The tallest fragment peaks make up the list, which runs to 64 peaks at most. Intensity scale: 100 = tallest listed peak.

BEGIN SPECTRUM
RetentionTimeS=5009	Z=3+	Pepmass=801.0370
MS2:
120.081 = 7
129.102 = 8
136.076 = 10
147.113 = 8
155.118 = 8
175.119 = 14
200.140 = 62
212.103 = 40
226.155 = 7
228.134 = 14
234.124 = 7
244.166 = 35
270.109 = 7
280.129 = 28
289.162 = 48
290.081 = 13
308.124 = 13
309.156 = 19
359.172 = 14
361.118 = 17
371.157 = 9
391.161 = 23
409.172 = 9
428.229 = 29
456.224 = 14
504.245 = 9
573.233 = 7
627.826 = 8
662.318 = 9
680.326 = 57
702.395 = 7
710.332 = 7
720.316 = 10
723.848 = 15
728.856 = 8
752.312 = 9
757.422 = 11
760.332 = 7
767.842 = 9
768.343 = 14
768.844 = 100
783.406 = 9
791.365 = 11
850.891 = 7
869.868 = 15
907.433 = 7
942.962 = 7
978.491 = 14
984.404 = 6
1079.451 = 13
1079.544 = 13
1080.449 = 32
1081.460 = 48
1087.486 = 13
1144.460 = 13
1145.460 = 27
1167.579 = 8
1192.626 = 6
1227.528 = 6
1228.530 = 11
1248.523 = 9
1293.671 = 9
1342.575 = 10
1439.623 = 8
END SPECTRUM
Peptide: [Carbamidomethyl]-GIC[Carbamidomethyl]EALEDSDGRQDSPAGELPK (very weak, 30%)
Measured neutral mass: 2400.089 Da
Fragment ions: 200.140 is a_2 | 244.166 is y_2 | 228.134 is b_2 | 1087.486 is y_20 2+ | 1342.575 is b_12-H2O | 728.856 is y_14 2+ | 627.826 is y_12 2+ | 129.102 is y_1-H2O | 147.113 is y_1 | 850.891 is y_16 2+ | 226.155 is y_2-H2O | 907.433 is y_17 2+

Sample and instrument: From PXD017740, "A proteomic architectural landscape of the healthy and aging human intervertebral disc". The sample derives from Homo sapiens. Pulverised disc tissue extracted with 4M GuHCl, ethanol precipitated, reduced/alkylated, trypsin/LysC digested, high-pH reversed-phase fractionated into 4 fractions; nanoLC C18 50 cm, Orbitrap Fusion Lumos, positive DDA, HCD, label-free MaxQuant LFQ. Recorded for this sample: material: intervertebral disc; extract: 4M guanidine hydrochloride extract, tryptic peptides; fraction: high pH reversed-phase fraction 2. Protease for the digest: trypsin. Spectra were acquired by HCD fragmentation; the instrument was Orbitrap Fusion Lumos.